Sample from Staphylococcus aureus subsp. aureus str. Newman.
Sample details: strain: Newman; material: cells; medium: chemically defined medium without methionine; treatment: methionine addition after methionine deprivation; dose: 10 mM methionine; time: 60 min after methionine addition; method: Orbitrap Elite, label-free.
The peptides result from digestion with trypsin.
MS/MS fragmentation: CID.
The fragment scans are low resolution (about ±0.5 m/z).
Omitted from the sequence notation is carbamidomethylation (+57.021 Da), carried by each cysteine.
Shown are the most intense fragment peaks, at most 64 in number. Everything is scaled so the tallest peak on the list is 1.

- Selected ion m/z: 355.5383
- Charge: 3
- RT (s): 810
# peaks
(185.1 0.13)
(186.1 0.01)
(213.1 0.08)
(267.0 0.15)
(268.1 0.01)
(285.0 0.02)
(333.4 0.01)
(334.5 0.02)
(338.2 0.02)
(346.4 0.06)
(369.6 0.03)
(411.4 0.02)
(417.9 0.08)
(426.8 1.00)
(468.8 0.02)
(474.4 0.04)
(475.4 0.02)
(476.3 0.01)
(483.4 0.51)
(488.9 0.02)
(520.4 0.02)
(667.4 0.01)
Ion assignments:
  667.4 y5
  369.6 y6 2+
  426.8 y7 2+
  483.4 y8 2+
  213.1 b2
  417.9 y7-H2O 2+
  474.4 y8-H2O 2+
  185.1 a2
Assignment: VLNAFHHVK
Match confidence: secure, 99%
Monoisotopic mass: 1063.5927 Da | Precursor neutral mass: 1063.593 Da | Order taken from the database: F5-K9